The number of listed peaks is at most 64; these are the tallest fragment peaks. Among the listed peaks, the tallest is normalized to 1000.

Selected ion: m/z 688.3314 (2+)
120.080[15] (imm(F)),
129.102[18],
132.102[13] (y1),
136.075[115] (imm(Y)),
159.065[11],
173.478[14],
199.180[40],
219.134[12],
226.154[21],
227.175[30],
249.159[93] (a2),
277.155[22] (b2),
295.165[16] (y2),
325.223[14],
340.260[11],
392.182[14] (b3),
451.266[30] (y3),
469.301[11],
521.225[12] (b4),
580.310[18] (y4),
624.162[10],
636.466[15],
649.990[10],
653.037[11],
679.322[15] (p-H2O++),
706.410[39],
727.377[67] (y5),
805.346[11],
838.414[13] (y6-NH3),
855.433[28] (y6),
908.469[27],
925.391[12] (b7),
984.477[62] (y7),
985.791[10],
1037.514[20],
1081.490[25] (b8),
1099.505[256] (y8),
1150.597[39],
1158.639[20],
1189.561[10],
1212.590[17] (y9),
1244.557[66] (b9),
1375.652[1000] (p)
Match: YIDEQFERYL 0.99
Cleavages seen: 9 of 9; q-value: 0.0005; Source protein: Septin-2 (SEPTIN2, Q15019); Protein positions: 121-130; Stretches of unproven order: none
Likely interfering peptide: LLLESDPKVYSL, charge 2, m/z 688.89; its peaks: y2 219.13, b2 227.18, b3 340.26, b4 469.30, y6 706.41, y8 908.47, y9 1037.51, y10 1150.60, b10 1158.64

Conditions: The sample derives from Homo sapiens. Experimental condition: run type: fraction series; strain: SK-N-MC expressing HLA-A*02:01; material: cells; health: Ewing sarcoma; treatment: untreated; extract: HLA class I peptides (bb7.2 immunoprecipitation); fraction: 8. These are peptides measured without any protease digest. Run on Orbitrap Fusion.